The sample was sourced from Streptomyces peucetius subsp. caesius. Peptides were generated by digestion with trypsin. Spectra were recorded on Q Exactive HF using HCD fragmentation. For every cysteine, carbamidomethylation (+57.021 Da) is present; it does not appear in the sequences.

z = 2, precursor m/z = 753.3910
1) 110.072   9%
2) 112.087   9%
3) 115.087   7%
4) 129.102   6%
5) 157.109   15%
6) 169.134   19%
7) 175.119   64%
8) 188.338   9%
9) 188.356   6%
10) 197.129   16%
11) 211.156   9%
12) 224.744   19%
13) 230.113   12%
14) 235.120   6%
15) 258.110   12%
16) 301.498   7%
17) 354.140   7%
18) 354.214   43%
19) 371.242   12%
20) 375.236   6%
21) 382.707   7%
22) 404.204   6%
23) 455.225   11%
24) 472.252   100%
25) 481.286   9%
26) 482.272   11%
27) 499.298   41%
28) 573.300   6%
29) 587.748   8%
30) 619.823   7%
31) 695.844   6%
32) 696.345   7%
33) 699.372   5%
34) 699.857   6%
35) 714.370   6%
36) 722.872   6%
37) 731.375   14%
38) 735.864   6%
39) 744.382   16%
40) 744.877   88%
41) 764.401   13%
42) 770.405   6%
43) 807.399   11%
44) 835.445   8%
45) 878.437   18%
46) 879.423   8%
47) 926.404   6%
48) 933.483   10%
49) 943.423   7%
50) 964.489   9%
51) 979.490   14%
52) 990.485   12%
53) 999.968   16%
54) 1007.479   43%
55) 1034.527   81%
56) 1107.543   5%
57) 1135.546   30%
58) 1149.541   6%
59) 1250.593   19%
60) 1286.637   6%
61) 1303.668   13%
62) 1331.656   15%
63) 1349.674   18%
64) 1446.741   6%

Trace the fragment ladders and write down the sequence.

Given a precursor m/z of 753.3910 and a charge of 2+, the neutral mass equals 1504.767 Da.

y series, reading in from the C-terminus, initial value water plus a proton (19.018):
y1 175.119: +156.101 = R
y3 371.242: +196.123 = a gap that fits P + V (order open)
y4 499.298: +128.056 = Q
y6 699.372: +200.074 = a gap that fits A + E (order open)
y7 770.405: +71.033 = A
y8 933.483: +163.078 = Y
y9 1034.527: +101.044 = T
y10 1149.541: +115.014 = D
y11 1250.593: +101.052 = T
y12 1349.674: +99.081 = V
From the final y ion to the whole peptide (MH+): 156.10 = R

In the b series, reading runs from the N-terminus and begins at a proton (1.007):
b? 472.252: +471.245 = a stretch of undetermined residues
b? 573.300: +101.048 = T
b? 807.399: +234.099 = a gap that fits A + Y, or F + S, or H + P (order open)
b? 878.437: +71.038 = A
b? 1007.479: +129.042 = E
b? 1135.546: +128.067 = Q
b? 1331.656: +196.110 = a gap that fits P + V (order open)
The whole peptide (MH+ - H2O) lies 156.11 above the last b ion, matching R

Reading, N- to C-terminus: RVTDTYAAEQ<196.110>R (unresolved stretches are given as masses).

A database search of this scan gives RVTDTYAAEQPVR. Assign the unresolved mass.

Gap 196.110 -> PV (196.121)
Total: 1504.763 Da calculated, 1504.767 Da from the precursor.

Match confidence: almost certain, 99%
Identified fragments:
y1	175.119
y3	371.242
y4	499.298
y6	699.372
y7	770.405
y8	933.483
y9	1034.527
y10	1149.541
y11	1250.593
y12	1349.674
b4	472.252
b5	573.300
b7	807.399
b7(2+)	404.204
b8	878.437
b9	1007.479
b10	1135.546
b12	1331.656
y1-H2O	157.109
y3-NH3	354.214
y4-H2O	481.286
y4-NH3	482.272
b4-NH3	455.225
a9	979.490
a10	1107.543
a12	1303.668
precursor-H2O(2+)	744.382
precursor-NH3(2+)	744.877
int PV-CO	169.134
int PV	197.129
int EQ-CO	230.113
int EQ	258.110
imm. R-NH3	112.087